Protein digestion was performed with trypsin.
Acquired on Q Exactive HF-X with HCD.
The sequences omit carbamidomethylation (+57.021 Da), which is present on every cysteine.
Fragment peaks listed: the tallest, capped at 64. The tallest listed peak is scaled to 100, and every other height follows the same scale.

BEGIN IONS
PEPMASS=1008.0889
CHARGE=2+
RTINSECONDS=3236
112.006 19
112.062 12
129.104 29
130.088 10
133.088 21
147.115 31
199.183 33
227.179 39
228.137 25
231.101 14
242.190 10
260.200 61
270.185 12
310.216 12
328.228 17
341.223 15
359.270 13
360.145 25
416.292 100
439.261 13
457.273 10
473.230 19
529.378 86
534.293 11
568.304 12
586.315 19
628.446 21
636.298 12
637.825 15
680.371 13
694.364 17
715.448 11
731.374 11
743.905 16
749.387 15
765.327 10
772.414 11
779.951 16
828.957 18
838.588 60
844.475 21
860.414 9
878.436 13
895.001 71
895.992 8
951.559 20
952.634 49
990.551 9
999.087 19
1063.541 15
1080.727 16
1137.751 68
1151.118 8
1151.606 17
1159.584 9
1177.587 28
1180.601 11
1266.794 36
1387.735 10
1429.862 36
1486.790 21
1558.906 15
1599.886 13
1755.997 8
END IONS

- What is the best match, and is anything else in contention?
  ILTEEYEGKNPLVIGVLK (0.99)

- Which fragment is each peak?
  129.104 [y1-H2O], 130.088 [y1-NH3], 147.115 [y1], 199.183 [a2], 227.179 [b2], 231.101 [internal TE], 242.190 [y2-H2O], 260.200 [y2], 270.185 [internal VIG], 310.216 [b3-H2O], 328.228 [b3], 359.270 [y3], 360.145 [internal TEE], 416.292 [y4], 439.261 [b4-H2O], 457.273 [b4], 473.230 [internal LTEE], 529.378 [y5], 568.304 [b5-H2O], 586.315 [b5], 628.446 [y6], 637.825 [b11^2+], 694.364 [b12^2+], 731.374 [b6-H2O], 743.905 [b13^2+], 749.387 [b6], 779.951 [y14^2+], 828.957 [b15^2+], 838.588 [y8], 844.475 [y15^2+], 860.414 [b7-H2O], 895.001 [y16^2+], 952.634 [y9], 999.087 [parent-H2O^2+], 1063.541 [b9], 1080.727 [y10], 1137.751 [y11], 1159.584 [b10-H2O], 1177.587 [b10], 1266.794 [y12], 1387.735 [b12], 1429.862 [y13], 1486.790 [b13], 1558.906 [y14], 1599.886 [b14]

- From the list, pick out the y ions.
  y1, y2, y3, y4, y5, y6, y8, y9, y10, y11, y12, y13, y14, y15 and y16.

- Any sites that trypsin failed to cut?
  Missed cleavage count: 1; located after K9.